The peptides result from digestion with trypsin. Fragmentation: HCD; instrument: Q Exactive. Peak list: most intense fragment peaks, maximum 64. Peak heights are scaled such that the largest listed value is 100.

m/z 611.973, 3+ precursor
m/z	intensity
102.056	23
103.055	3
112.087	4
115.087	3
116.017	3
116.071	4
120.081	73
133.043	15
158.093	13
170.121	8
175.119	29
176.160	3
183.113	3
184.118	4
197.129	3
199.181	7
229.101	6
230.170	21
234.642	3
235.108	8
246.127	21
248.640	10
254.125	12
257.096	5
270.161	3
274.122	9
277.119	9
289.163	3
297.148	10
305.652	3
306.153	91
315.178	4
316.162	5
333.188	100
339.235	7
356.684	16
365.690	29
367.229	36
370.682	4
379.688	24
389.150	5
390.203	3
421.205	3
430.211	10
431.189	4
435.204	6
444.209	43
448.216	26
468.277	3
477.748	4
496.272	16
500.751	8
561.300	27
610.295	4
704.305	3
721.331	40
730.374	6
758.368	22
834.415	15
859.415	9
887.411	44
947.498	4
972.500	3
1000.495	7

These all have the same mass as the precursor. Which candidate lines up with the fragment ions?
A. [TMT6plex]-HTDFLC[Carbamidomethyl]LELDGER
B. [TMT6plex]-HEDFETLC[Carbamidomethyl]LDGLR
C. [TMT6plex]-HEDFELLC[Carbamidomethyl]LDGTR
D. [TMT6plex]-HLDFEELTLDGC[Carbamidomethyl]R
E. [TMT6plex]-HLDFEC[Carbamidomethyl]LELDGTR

The answer is [TMT6plex]-HEDFELLC[Carbamidomethyl]LDGTR, option C.

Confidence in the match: 0.99
Assignments:
175.119: y1+
333.188: y3+
448.216: y4+
561.300: y5+
721.331: y6+
834.415: y7+
947.498: y8+
367.229: b1+
184.118: b1++
496.272: b2+
248.640: b2++
306.153: b3++
758.368: b4+
379.688: b4++
887.411: b5+
444.209: b5++
1000.495: b6+
500.751: b6++
158.093: y1-NH3+
315.178: y3-H2O+
316.162: y3-NH3+
431.189: y4-NH3+
704.305: y6-NH3+
297.148: b3-H2O++
370.682: b4-H2O++
435.204: b5-H2O++
339.235: a1+
468.277: a2+
730.374: a4+
859.415: a5+
972.500: a6+
246.127: internal LC[Carbamidomethyl]-CO
274.122: internal LC[Carbamidomethyl]
277.119: internal FE
389.150: internal C[Carbamidomethyl]LD
390.203: internal FEL
102.056: E immonium
112.087: R-NH3 immonium
120.081: F immonium
133.043: C(cam) immonium
230.170: intact tag